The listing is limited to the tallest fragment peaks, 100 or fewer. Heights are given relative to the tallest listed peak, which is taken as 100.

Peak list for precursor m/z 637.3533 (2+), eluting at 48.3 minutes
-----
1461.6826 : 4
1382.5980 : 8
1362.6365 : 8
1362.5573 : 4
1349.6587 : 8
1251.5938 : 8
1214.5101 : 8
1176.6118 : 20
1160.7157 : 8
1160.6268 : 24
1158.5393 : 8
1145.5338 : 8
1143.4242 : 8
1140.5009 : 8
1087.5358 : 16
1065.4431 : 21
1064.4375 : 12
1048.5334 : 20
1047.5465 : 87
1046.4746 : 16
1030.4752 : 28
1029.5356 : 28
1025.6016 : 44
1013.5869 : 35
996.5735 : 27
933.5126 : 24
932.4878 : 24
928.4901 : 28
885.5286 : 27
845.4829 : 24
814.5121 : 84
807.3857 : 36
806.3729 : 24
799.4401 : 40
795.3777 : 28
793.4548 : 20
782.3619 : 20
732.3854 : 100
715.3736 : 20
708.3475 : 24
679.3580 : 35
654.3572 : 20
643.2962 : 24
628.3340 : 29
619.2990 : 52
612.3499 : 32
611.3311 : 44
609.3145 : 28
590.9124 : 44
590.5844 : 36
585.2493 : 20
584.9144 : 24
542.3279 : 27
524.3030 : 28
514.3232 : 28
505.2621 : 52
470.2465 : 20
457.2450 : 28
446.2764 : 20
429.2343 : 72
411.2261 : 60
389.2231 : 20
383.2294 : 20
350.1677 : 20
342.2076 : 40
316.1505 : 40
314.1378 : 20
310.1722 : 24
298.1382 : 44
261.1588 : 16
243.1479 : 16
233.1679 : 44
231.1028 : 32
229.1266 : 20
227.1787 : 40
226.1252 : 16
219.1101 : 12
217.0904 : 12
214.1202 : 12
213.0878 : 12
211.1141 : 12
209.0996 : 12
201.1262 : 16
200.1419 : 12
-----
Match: ILDSILNKQET, high
PTMs: none | Molecular formula: C55H96N14O20 | Calculated monoisotopic mass: 1272.6925 Da | Error: -0.4 ppm | Bond coverage: 8 of 10
Fragment annotation: y6 (732.3854), y9 (1047.5465), b4 (429.2343), b4-H2O (411.2261), y5 (619.2990), y4 (505.2621), b9 (1025.6016), b2 (227.1787), internal-LDS (316.1505), b3 (342.2076), y2-H2O (231.1028), b5-H2O (524.3030), a5 (514.3232), y9-H2O (1029.5356), b5 (542.3279), y10 (1160.6268), y8 (932.4878), y7 (845.4829), y6-NH3 (715.3736)

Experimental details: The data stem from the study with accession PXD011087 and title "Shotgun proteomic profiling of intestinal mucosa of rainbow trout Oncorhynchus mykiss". Species of origin: Oncorhynchus mykiss. Recorded for this sample: material: posterior intestinal mucosa; treatment: Yersinia ruckeri biotype 1 (CSF007-82) bath exposure; time: 3 days post exposure; extract: FASP tryptic digest. enzyme=trypsin. Mass spectrometer used: TripleTOF 5600.